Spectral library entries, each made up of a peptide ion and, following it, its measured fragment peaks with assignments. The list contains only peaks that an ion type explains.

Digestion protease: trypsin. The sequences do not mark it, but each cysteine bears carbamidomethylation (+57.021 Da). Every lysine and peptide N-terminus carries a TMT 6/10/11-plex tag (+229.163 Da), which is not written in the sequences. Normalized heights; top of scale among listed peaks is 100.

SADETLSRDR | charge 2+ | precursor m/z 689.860
<pre>
m/z 112.0870, Int. 7 [imm R-NH3]
m/z 157.1089, Int. 4 [y1-H2O]
m/z 158.0919, Int. 8 [y1-NH3]
m/z 175.1189, Int. 100 [y1]
m/z 230.1701, Int. 35 [tag ion]
m/z 289.2068, Int. 7 [a1]
m/z 290.1453, Int. 8 [y2]
m/z 317.2013, Int. 11 [b1]
m/z 388.2389, Int. 8 [b2]
m/z 503.2655, Int. 40 [b3]
m/z 602.8049, Int. 5 [b9(2+)]
m/z 632.3087, Int. 11 [b4]
m/z 733.3563, Int. 7 [b5]
m/z 846.4383, Int. 5 [b6]
</pre>
Confidence: 0.99